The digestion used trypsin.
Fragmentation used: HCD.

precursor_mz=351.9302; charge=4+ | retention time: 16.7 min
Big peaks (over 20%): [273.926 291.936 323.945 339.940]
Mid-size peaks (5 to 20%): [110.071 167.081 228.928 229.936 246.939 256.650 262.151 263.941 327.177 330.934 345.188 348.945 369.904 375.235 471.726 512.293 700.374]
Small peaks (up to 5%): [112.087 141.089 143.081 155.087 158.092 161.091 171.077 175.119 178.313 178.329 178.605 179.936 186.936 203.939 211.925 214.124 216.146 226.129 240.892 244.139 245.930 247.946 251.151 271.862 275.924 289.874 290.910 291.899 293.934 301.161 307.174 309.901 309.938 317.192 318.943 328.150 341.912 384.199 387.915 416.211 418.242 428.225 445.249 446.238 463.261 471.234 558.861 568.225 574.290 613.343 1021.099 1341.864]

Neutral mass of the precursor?
1403.692 Da, which is the difference m/z − 1.00728 multiplied by 4.

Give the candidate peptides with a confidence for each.
RSTTQMSTHLSR (99%)

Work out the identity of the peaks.
110.071 = imm. H | 112.087 = imm. R-NH3 | 158.092 = y1-NH3+ | 175.119 = y1+ | 216.146 = a2+ | 226.129 = b2-H2O+ | 244.139 = b2+ | 256.650 = y4++ | 262.151 = y2+ | 307.174 = y5++ | 317.192 = a3+ | 327.177 = b3-H2O+ | 345.188 = b3+ | 375.235 = y3+ | 416.211 = y7++ | 418.242 = a4+ | 428.225 = b4-H2O+ | 446.238 = b4+ | 471.234 = y8-H2O++ | 471.726 = y8-NH3++ | 512.293 = y4+ | 574.290 = b5+ | 613.343 = y5+ | 700.374 = y6+

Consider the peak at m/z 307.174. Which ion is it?
m/z 307.174 is due to y5++, that is, the last 5 residues (THLSR), charge 2+.